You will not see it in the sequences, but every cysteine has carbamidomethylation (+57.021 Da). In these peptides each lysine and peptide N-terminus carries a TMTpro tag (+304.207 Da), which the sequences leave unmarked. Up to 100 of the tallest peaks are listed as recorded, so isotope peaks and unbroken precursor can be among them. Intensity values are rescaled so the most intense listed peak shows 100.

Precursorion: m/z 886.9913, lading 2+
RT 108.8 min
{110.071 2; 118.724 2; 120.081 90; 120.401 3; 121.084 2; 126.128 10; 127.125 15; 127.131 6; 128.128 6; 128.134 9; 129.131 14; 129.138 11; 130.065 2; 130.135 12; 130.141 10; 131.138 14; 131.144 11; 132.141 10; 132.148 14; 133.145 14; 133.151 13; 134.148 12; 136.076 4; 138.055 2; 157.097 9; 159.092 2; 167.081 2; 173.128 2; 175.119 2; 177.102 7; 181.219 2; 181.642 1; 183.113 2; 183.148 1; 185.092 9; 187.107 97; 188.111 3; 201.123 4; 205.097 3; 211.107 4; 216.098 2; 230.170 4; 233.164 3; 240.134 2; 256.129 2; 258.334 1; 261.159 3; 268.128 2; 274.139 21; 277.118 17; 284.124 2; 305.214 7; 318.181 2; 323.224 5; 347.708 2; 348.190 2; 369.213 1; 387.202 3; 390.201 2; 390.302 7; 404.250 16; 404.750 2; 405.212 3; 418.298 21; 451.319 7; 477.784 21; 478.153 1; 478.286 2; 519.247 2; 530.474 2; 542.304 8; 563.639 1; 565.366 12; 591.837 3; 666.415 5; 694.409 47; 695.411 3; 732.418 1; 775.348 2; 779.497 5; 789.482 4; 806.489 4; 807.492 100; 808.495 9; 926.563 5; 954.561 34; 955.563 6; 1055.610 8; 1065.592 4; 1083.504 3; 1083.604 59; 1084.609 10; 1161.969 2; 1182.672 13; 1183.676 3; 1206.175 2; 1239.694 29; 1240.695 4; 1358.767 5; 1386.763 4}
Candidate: IFELFEVGFLSPA (confident)
PTMs: only the fixed ones | Monoisotopic mass: 1771.9721 Da | Precursor mass error: -2.3 ppm | Matched intensity: 88% | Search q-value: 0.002 | Taxon: Homo sapiens | Order not shown by the fragments: P12-A13
Peaks accounted for: 120.081 [immonium F], 121.084 [immonium F isotope], 126.128 [reporter], 127.125 [reporter], 127.131 [reporter], 128.128 [reporter], 128.134 [reporter], 129.131 [reporter], 129.138 [reporter], 130.135 [reporter], 130.141 [reporter], 131.138 [reporter], 131.144 [reporter], 132.141 [reporter], 132.148 [reporter], 133.145 [reporter], 133.151 [reporter], 134.148 [reporter], 157.097 [internal VG], 167.081 [internal SP-H2O], 173.128 [internal LS-CO], 177.102 [internal GF-CO], 183.113 [internal LS-H2O], 185.092 [internal SP], 187.107 [y2], 188.111 [y2 isotope], 201.123 [internal LS], 205.097 [internal GF], 233.164 [internal LF-CO], 256.129 [y3-H2O], 261.159 [internal LF], 274.139 [y3], 277.118 [internal FE], 305.214 [whole tag], 318.181 [internal GFL], 348.190 [internal FLS], 369.213 [y4-H2O], 390.201 [internal FEL], 390.302 [a1], 405.212 [internal GFLS], 418.298 [b1], 519.247 [internal ELFE], 565.366 [b2], 666.415 [a3], 694.409 [b3], 695.411 [b3 isotope], 779.497 [a4], 789.482 [b4-H2O], 807.492 [b4], 808.495 [b4 isotope], 926.563 [a5], 954.561 [b5], 955.563 [b5 isotope], 1055.610 [a6], 1065.592 [b6-H2O], 1083.604 [b6], 1084.609 [b6 isotope], 1182.672 [b7], 1183.676 [b7 isotope], 1239.694 [b8], 1240.695 [b8 isotope], 1358.767 [a9], 1386.763 [b9]

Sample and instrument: Derived from Homo sapiens. Digest: trypsin. Mass spectrometer: Orbitrap Exploris 480. Fragmentation method: HCD.